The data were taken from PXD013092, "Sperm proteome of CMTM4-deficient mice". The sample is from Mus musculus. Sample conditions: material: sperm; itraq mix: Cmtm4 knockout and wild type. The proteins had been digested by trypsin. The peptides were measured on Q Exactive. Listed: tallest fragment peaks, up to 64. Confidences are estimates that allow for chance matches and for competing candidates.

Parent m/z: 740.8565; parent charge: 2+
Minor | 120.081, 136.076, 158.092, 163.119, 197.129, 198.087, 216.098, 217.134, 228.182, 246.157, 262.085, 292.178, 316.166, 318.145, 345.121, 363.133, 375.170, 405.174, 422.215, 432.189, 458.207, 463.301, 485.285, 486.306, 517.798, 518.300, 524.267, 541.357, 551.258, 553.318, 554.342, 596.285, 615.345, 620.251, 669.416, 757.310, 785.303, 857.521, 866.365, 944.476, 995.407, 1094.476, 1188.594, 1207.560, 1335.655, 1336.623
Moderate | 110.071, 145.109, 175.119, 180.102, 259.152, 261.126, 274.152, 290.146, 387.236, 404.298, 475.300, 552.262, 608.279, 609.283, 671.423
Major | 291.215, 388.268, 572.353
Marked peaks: {"Imm-F": 120.081, "intact tag": 145.109, "y1-NH3": 158.092, "y1": 175.119, "a1": 246.157, "b1": 274.152, "y2": 290.146, "b2": 387.236, "y3": 405.174, "b3": 486.306, "b4": 615.345, "y7": 866.365, "b7-NH3": 944.476, "y8": 995.407, "y9": 1094.476, "y10": 1207.560}
Ranking:
  [iTRAQ4plex]-ELVEFAQDDDR (very high, 99%)
Calculated mass: 1479.6963 Da
Mass error: +1.4 ppm
Explained intensity: 24%
Backbone bonds with an ion: 7 of 10
Species: Mus musculus
Residues the ladder does not order: F5-D8